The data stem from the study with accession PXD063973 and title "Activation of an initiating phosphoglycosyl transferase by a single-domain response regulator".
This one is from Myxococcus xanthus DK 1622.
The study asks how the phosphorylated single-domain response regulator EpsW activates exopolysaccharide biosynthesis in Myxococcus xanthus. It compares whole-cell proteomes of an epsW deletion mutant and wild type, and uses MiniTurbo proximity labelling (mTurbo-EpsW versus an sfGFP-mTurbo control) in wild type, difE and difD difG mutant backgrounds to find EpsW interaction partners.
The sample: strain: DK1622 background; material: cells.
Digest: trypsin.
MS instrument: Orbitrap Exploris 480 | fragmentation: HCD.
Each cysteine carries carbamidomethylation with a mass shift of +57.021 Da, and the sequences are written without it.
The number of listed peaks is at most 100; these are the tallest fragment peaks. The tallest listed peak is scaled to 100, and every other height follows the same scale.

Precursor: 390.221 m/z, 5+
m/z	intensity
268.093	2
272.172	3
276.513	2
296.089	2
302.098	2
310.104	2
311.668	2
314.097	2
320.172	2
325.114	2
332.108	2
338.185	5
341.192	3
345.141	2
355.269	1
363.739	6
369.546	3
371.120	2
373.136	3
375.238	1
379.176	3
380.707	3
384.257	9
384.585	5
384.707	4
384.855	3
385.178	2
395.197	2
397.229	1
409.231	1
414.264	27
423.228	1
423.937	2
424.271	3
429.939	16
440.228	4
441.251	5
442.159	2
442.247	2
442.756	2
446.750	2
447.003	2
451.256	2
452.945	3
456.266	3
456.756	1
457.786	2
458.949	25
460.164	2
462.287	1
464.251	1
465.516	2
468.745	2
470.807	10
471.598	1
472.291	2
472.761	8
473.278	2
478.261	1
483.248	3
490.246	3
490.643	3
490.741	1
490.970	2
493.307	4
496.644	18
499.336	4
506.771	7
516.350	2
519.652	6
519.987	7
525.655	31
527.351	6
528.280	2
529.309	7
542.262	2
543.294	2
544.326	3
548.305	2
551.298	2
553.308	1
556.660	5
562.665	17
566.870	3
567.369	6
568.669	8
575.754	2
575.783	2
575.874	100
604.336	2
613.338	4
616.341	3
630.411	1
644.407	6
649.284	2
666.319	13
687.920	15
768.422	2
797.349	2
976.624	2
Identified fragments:
499.336: y4
363.739: y6++
414.264: y7++
276.513: y7+++
470.807: y8++
527.351: y9++
575.874: y10++
384.257: y10+++
644.407: y11++
429.939: y11+++
687.920: y12++
458.949: y12+++
496.644: y13+++
525.655: y14+++
568.669: y15+++
373.136: b4
460.164: b5
797.349: b8
566.870: y10-H2O++
567.369: y10-NH3++
442.159: b5-H2O
345.141: a4
302.098: internal GDE
314.097: internal DES-H2O
320.172: internal LSH-H2O
332.108: internal DES
338.185: internal LSH
Shortlist:
1) AGDESLSHPLLTARPVKR (99%)
Molecular formula: C84H143N27O26; Monoisotopic mass: 1946.0698 Da; Observed mass: 1946.069 Da